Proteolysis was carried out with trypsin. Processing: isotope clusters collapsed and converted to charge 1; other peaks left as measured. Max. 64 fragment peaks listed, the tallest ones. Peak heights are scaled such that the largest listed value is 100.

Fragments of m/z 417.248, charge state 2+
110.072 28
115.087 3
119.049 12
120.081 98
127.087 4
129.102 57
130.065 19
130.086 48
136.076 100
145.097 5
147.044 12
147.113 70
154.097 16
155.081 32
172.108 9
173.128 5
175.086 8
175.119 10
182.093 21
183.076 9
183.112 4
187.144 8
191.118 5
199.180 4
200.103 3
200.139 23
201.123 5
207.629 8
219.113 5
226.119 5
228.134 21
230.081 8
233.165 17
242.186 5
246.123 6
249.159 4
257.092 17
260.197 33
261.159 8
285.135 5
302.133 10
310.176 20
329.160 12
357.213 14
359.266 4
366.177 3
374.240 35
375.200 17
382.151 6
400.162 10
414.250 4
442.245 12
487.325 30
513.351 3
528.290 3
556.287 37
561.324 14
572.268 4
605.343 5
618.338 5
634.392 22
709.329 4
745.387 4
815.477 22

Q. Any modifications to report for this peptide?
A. No reportable modification.

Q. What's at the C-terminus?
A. Lysine [K].

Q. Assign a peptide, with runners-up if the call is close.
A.
- QAFINIK 99%

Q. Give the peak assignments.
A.
147.113 y1
260.197 y2
374.240 y3
487.325 y4
634.392 y5
200.103 b2
129.102 y1-18
130.086 y1-17
242.186 y2-18
357.213 y3-17
182.093 b2-18
183.076 b2-17
329.160 b3-18
442.245 b4-18
556.287 b5-18
172.108 a2
191.118 internal AF-28
200.139 internal IN-28
219.113 internal AF
228.134 internal IN
233.165 internal FI-28
261.159 internal FI
375.200 internal FIN
120.081 imm F

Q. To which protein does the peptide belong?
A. Kinetochore protein SPC25 (SFRICE_008098, A0A2H1VE82, Spodoptera frugiperda), residues 201 to 207 (shared; other genes: 1).